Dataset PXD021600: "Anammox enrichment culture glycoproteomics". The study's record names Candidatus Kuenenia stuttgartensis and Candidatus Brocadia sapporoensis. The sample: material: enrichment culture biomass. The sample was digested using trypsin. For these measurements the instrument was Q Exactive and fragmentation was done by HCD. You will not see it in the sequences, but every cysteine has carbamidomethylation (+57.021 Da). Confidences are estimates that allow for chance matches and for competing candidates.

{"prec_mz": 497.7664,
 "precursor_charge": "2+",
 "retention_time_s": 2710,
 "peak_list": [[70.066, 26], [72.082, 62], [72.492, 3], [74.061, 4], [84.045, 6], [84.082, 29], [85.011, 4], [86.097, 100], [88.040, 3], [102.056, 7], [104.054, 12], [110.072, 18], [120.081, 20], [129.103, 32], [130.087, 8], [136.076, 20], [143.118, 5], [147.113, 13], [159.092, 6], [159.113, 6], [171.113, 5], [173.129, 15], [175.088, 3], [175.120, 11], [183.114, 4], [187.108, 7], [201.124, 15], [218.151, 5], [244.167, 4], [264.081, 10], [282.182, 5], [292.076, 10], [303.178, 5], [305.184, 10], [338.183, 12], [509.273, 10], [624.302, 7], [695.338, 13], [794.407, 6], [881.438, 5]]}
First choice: LSVADGFSAK
ID confidence: 99%
Elemental formula: C44H71N11O15
Calculated mass: 993.5131 Da
Mass error: +5.2 ppm
Taxon: Kuenenia stuttgartiensis
Measured neutral mass: 993.518 Da
Ion assignments:
- 147.113: y1
- 218.151: y2
- 305.184: y3
- 509.273: y5
- 624.302: y6
- 695.338: y7
- 794.407: y8
- 881.438: y9
- 201.124: b2
- 129.103: y1-H2O
- 130.087: y1-NH3
- 183.114: b2-H2O
- 282.182: b3-H2O
- 173.129: a2
- 143.118: int VA-CO
- 159.113: int SV-CO
- 171.113: int VA
- 187.108: int SV
- 72.082: Imm-V
- 84.082: Imm-K-NH3
- 86.097: Imm-L/I
- 88.040: Imm-D
- 120.081: Imm-F